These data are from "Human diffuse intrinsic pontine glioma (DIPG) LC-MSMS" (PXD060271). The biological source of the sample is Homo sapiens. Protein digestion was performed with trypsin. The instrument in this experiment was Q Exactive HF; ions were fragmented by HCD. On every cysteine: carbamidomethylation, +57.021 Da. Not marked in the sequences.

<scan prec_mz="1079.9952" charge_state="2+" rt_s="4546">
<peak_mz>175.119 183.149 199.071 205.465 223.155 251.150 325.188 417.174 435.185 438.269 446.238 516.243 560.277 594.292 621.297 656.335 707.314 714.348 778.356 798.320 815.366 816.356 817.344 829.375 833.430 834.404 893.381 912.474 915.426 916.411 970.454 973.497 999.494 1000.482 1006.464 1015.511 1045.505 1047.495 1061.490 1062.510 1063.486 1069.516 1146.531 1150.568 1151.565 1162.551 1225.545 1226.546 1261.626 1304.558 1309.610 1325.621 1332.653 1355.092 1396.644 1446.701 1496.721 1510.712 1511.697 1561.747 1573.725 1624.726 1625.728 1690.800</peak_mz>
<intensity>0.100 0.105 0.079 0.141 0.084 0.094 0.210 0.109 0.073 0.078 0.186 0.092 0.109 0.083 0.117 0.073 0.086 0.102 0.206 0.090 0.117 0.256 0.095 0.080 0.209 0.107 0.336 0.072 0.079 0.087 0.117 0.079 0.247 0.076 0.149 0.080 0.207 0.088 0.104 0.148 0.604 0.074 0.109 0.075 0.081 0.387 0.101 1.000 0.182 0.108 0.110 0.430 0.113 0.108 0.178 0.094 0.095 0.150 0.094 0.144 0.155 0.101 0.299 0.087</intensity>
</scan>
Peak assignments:
175.119,y1
417.174,b4-18
435.185,b4
446.238,y4
516.243,b5-18
560.277,y5
707.314,y6
778.356,y7
816.356,b8-18
817.344,b8-17
893.381,y8
915.426,b9-18
916.411,b9-17
999.494,y10-64
1006.464,y9
1063.486,y10
1162.551,y11-64
1226.546,y11
1261.626,y12-64
1325.621,y12
1332.653,y13-64
1396.644,y13
1446.701,y14-64
1510.712,y14
1625.728,y15
Top hit: ETFGVN[+0.9840]NAVYGIDAM[+15.9949]NPSSR (0.85); ETFGVNN[+0.9840]AVYGIDAM[+15.9949]NPSSR (0.10)
These differ only in where the modification sits.
Modifications: deamidation on N6 and oxidation on M15
Precursor mass error: +5.6 ppm
Share of listed intensity explained: 57%
Cleavages seen: 14 of 19
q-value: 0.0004